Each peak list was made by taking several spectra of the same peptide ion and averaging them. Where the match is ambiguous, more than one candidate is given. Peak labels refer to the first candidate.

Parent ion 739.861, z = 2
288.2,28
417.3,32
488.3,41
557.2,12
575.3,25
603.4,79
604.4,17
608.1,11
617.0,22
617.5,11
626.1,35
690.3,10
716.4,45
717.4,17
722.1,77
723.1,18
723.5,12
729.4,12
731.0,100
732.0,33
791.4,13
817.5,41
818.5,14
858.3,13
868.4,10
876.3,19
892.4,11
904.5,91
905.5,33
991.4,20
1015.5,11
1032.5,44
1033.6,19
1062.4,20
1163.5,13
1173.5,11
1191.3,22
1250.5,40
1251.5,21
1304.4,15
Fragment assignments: 417.3 is y3+, 488.3 is y4+, 603.4 is y5+, 716.4 is y6+, 817.5 is y7+, 904.5 is y8+, 1032.5 is y9+, 1163.5 is y10+, 1250.5 is y11+, 626.1 is y11++, 690.3 is y12++, 575.3 is b5+, 876.3 is b8+, 991.4 is b9+, 1062.4 is b10+, 1191.3 is b11+, 1304.4 is b12+, 1015.5 is y9-NH3+, 617.0 is y11-H2O++, 557.2 is b5-H2O+, 858.3 is b8-H2O+, 1173.5 is b11-H2O+, 288.2 is y2+ or a3+, 731.0 is precursor-H2O++, 604.4 is y5+ 13C, 717.4 is y6+ 13C, 818.5 is y7+ 13C, 905.5 is y8+ 13C, 1033.6 is y9+ 13C, 1251.5 is y11+ 13C
Assignment: VESMQSTLDAEIR, secure
Modifications: none
Monoisotopic mass: 1477.7083 Da
Cleavages seen: 12 of 12
From protein: Myosin-4 (Myh4, Q29RW1)
Residues: 1598-1610
Taxon: Rattus norvegicus

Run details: The sample derives from Rattus norvegicus. Fragmentation by CID. Fragment m/z values are accurate only to about 0.5.